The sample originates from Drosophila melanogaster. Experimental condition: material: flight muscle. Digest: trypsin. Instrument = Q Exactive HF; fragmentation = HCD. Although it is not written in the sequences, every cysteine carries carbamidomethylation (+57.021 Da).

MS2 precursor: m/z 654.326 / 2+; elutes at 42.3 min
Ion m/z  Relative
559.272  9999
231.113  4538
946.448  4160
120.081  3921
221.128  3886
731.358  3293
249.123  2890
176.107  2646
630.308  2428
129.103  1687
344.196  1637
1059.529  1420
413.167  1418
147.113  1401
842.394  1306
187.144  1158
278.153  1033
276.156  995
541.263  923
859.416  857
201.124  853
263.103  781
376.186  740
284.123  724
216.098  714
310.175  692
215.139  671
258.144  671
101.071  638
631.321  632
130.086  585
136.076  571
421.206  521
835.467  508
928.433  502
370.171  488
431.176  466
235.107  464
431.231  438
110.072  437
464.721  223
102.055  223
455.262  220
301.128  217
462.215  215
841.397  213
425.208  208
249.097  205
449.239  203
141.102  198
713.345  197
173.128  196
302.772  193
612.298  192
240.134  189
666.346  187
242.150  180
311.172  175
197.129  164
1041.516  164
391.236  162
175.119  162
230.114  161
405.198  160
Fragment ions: immonium Q (101.071), immonium E (102.055), immonium F (120.081), y1-18 (129.103), y1-17 (130.086), y1 (147.113), int(LS-28) (173.128), int(TL-28) (187.144), int(TL-18) (197.129), int(LS) (201.124), int(TL) (215.139), int(SQ) (216.098), a2 (221.128), int(QT) (230.114), b2-18 (231.113), b2 (249.123), y2-18 (258.144), y2 (276.156), int(PGE) (284.123), b3-18 (344.196), y3 (405.198), int(PGEE) (413.167), y8-18^2+ (421.206), b4-18 (431.231), b4 (449.239), y4 (462.215), y9-18^2+ (464.721), y5-18 (541.263), y5 (559.272), y6-18 (612.298), y6 (630.308), y7-18 (713.345), y7 (731.358), y8-17 (842.394), y8 (859.416), y9-18 (928.433), y9 (946.448), y10-18 (1041.516), y10 (1059.529)
Candidates:
1. FTLSQTAPGEEK (very high)
Elemental formula: C57H90N14O21 | Calculated mass: 1306.6405 Da | Matched intensity: 82% | Backbone bonds with an ion: 10 of 11 | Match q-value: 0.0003 | Protein: Ryanodine receptor (RyR, Q24498) | Protein positions: 2568-2579 | Residues the ladder does not order: F1-T2